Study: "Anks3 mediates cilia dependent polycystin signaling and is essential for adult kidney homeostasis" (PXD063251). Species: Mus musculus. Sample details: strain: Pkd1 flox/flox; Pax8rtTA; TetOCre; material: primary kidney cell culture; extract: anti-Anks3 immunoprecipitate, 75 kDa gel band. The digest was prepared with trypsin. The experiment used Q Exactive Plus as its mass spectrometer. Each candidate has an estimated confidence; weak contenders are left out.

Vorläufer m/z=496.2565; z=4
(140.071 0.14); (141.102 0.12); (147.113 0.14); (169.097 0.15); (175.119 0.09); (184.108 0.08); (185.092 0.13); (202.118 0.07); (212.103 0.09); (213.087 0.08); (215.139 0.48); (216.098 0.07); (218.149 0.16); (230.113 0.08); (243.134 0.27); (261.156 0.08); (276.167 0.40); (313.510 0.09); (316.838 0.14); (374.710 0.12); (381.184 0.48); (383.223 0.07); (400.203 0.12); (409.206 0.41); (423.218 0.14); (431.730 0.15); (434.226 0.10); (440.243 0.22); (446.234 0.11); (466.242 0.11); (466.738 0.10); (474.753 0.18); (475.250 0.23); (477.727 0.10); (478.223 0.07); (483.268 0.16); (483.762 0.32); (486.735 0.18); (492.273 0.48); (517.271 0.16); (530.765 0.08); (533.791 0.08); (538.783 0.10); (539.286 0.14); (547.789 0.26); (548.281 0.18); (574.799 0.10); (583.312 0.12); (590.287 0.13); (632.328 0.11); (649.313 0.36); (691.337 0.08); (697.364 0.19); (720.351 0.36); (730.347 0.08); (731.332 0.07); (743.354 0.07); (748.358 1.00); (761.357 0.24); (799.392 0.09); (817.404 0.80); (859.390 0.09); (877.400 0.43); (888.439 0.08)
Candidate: RKPPTANNSQAPATNSEAK (confidence 99%)
Formula: C81H136N28O30
Calculated monoisotopic mass: 1980.9977 Da
Matched intensity: 38%
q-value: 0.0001
Species: Mus musculus
Measured neutral mass: 1980.997 Da
Labelled peaks:
(140.071 0.14) ?; (141.102 0.12) ?; (147.113 0.14) y1; (169.097 0.15) ?; (175.119 0.09) ?; (184.108 0.08) ?; (185.092 0.13) ?; (202.118 0.07) ?; (212.103 0.09) ?; (213.087 0.08) ?; (215.139 0.48) ?; (216.098 0.07) ?; (218.149 0.16) y2; (230.113 0.08) ?; (243.134 0.27) ?; (261.156 0.08) ?; (276.167 0.40) ?; (313.510 0.09) ?; (316.838 0.14) ?; (374.710 0.12) b7-NH3++; (381.184 0.48) ?; (383.223 0.07) b7++; (400.203 0.12) y8-H2O++; (409.206 0.41) y8++; (423.218 0.14) ?; (431.730 0.15) b8-NH3++; (434.226 0.10) y4; (440.243 0.22) b8++; (446.234 0.11) ?; (466.242 0.11) ?; (466.738 0.10) ?; (474.753 0.18) b9-H2O++; (475.250 0.23) b9-NH3++; (477.727 0.10) ?; (478.223 0.07) ?; (483.268 0.16) ?; (483.762 0.32) b9++; (486.735 0.18) ?; (492.273 0.48) ?; (517.271 0.16) ?; (530.765 0.08) ?; (533.791 0.08) ?; (538.783 0.10) b10-H2O++; (539.286 0.14) ?; (547.789 0.26) b10++; (548.281 0.18) ?; (574.799 0.10) b11-NH3++; (583.312 0.12) b11++; (590.287 0.13) ?; (632.328 0.11) ?; (649.313 0.36) y6; (691.337 0.08) ?; (697.364 0.19) ?; (720.351 0.36) y7; (730.347 0.08) ?; (731.332 0.07) ?; (743.354 0.07) y15-H2O++; (748.358 1.00) ?; (761.357 0.24) ?; (799.392 0.09) y8-H2O; (817.404 0.80) y8; (859.390 0.09) ?; (877.400 0.43) ?; (888.439 0.08) y9